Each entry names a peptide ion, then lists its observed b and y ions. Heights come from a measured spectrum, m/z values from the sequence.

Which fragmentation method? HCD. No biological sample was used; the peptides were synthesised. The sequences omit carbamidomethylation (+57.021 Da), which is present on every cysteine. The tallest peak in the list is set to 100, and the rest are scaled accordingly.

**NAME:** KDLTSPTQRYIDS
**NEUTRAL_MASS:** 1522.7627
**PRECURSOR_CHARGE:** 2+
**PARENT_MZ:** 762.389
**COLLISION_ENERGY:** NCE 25
mz intensity label
221.077 3 y2
244.129 19 b2
357.213 17 b3
458.261 12 b4
514.280 3 b9²⁺
545.293 18 b5
595.812 13 b10²⁺
640.828 2 y11²⁺
652.354 56 b11²⁺
653.325 5 y5
709.867 100 b12²⁺
781.384 4 y6
882.432 3 y7
979.484 59 y8
1027.553 2 b9
1066.516 40 y9
1167.564 22 y10
1280.648 15 y11
1395.675 15 y12
$$$$

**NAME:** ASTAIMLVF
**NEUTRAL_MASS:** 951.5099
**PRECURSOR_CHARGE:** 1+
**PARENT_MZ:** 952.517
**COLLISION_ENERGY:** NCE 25
mz intensity label
331.161 36 b4
444.245 33 b5
575.286 100 b6
688.370 90 b7
787.438 43 b8
$$$$

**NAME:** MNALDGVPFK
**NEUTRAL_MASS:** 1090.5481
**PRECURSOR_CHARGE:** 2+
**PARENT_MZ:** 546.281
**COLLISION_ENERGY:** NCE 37
mz intensity label
147.113 13 y1
246.091 33 b2
294.181 16 y2
317.128 15 b3
391.234 100 y3
490.302 2 y4
547.324 11 y5
662.351 14 y6
775.435 7 y7
846.472 6 y8
960.515 3 y9
$$$$

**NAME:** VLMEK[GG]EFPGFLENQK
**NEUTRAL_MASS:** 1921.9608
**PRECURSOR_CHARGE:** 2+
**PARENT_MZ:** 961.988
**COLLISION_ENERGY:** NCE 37
mz intensity label
147.113 12 y1
213.160 52 b2
344.200 9 b3
389.214 40 y3
518.257 26 y4
631.341 26 y5
715.381 10 b5
778.409 9 y6
835.431 16 y7
932.484 100 y8
1079.552 22 y9
1208.595 11 y10
$$$$

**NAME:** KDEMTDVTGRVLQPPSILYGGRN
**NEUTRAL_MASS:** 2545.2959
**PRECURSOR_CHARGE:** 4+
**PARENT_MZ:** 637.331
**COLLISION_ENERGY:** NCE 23
mz intensity label
133.061 16 y1
283.638 18 y5²⁺
340.180 14 y6²⁺
346.183 7 y3
403.205 58 y4
449.231 1 b12³⁺
488.764 1 y9²⁺
491.917 7 b13³⁺
524.268 5 b14³⁺
537.291 41 y10²⁺
566.268 82 y5
567.266 19 b10²⁺
585.630 1 b16³⁺
616.801 1 b11²⁺
623.324 5 b17³⁺
661.019 4 b18³⁺
673.343 10 b12²⁺
679.352 34 y6
720.287 3 b6
725.384 3 y20³⁺
737.372 100 b13²⁺
768.399 4 y21³⁺
785.898 4 b14²⁺
792.436 5 y7
813.957 1 y15²⁺
834.425 3 b15²⁺
877.941 30 b16²⁺
879.468 5 y8
934.483 62 b17²⁺
976.521 4 y9
991.025 27 b18²⁺
1072.556 7 b19²⁺
$$$$

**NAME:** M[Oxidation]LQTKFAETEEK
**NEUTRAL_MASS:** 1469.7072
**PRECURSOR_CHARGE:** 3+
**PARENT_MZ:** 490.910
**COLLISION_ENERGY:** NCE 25
mz intensity label
147.113 6 y1
253.626 2 y4²⁺
261.127 8 b2
276.155 12 y2
309.668 2 b5²⁺
353.666 2 y6²⁺
383.202 3 b6²⁺
389.185 6 b3
405.198 2 y3
418.720 4 b7²⁺
427.201 6 y7²⁺
483.242 3 b8²⁺
490.233 4 b4
491.248 100 y8²⁺
506.246 14 y4
533.766 1 b9²⁺
541.772 20 y9²⁺
598.287 4 b10²⁺
605.801 36 y10²⁺
618.328 4 b5
635.288 19 y5
662.343 17 y11²⁺
706.325 17 y6
765.396 4 b6
836.433 2 b7
853.394 11 y7
$$$$